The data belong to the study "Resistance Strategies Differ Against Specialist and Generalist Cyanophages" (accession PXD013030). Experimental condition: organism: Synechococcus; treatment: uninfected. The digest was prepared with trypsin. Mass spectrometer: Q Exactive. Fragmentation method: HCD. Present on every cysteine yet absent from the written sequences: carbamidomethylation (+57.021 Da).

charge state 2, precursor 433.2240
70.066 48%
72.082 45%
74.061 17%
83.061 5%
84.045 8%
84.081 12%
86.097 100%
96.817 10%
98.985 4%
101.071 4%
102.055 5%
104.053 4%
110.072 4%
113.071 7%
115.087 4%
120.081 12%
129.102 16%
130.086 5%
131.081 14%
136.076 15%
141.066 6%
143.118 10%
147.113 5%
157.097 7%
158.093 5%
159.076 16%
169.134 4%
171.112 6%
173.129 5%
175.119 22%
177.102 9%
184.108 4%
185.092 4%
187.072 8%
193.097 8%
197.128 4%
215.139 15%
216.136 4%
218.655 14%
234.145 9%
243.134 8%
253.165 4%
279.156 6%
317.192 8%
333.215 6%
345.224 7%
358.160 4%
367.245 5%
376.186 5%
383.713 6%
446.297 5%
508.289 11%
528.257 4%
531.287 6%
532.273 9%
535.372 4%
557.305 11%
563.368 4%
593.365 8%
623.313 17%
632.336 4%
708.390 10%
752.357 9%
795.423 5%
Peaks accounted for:
175.119,y1 +R
345.224,y3 +GL
508.289,y4 +Y
623.313,y5 +D
752.357,y6 +E
243.134,b2 +IE
358.160,b3 +D
158.093,y1-NH3
215.139,a2
84.045,immonium E-H2O
86.097,immonium L/I
102.055,immonium E
136.076,immonium Y
Peptide: IEDYGLR
Match confidence: 99%
Chemical formula: C38H60N10O13; Monoisotopic mass: 864.4341 Da; Mass error: -0.8 ppm; Backbone bonds with an ion: 5 of 6; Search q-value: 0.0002; Order not fixed by the main ion series: G5-L6
Likely co-fragmented peptide: ASDFLVSK [z=2] - y1 147.113, b2 159.076, y2 234.145, y3 333.215, y4 446.297, y5 593.365, y6 708.390, y7 795.423